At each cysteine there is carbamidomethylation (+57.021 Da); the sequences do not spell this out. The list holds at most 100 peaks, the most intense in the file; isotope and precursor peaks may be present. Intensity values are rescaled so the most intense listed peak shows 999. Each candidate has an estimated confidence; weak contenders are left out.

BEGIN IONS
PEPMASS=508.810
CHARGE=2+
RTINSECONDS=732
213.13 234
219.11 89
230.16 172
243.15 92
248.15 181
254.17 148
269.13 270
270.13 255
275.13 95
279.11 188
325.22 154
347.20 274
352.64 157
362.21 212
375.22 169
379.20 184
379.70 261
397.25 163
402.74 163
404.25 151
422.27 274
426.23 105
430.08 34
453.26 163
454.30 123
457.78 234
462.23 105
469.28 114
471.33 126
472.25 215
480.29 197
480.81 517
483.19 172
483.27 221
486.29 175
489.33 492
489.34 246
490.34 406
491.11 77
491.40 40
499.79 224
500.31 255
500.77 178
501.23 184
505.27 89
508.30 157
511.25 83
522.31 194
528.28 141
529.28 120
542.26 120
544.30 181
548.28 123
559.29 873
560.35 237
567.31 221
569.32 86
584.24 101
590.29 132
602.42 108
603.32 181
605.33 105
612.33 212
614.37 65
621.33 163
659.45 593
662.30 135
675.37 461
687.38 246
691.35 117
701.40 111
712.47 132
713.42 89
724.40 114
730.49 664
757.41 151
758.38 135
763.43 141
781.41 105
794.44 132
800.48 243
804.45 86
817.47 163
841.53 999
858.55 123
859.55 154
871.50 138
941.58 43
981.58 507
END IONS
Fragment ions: y4 (489.34), y5 +L (602.42), y6 +G (659.45), y7 +A (730.49), y8 +Q (858.55), y9^2 +T (480.29), b6 (528.28), y4-H2O (471.33), y7-H2O (712.47), y8-NH3 (841.53), y9-H2O (941.58), b3-H2O (269.13), b6-NH3 (511.25), b8-H2O (724.40)
Peptide candidates: {"GTQAGLLTKK": 0.99}
Formula: C44H81N13O14; Theoretical neutral mass: 1015.6026 Da; Taxon: Brucella abortus; Order taken from the database: L7-K10

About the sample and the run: Sample origin: Brucella abortus. The sample: material: cell lysate; extract: Strep-tag affinity pull-down of MpcA (MagStrep XT beads). Enzyme: trypsin. Instrument used: timsTOF Pro.